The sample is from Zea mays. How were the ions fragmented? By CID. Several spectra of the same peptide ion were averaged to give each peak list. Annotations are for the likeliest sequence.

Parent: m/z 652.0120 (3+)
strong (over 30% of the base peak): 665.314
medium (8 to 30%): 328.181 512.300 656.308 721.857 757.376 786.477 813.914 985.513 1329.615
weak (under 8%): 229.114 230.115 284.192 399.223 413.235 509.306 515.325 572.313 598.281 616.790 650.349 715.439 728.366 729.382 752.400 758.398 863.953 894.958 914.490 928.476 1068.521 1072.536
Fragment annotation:
  650.349 y5
  985.513 y8 +PHT
  1072.536 y9 +S
  616.790 y10++ +C[+57.0215]
  1329.615 y11 +P
  665.314 y11++
  721.857 y12++ +I
  757.376 y13++ +A
  813.914 y14++ +I
  229.114 b2 +VE
  328.181 b3 +V
  512.300 b5 +IA
  656.308 y11-H2O++
  284.192 int VIA
  413.235 int EVIA
Ranked matches: {"VEVIAIPC[+57.0215]SPHTSIFQR": "99%"}
PTMs: carbamidomethylation on C8; Elemental formula: C87H140N24O25S; Share of listed intensity explained: 77%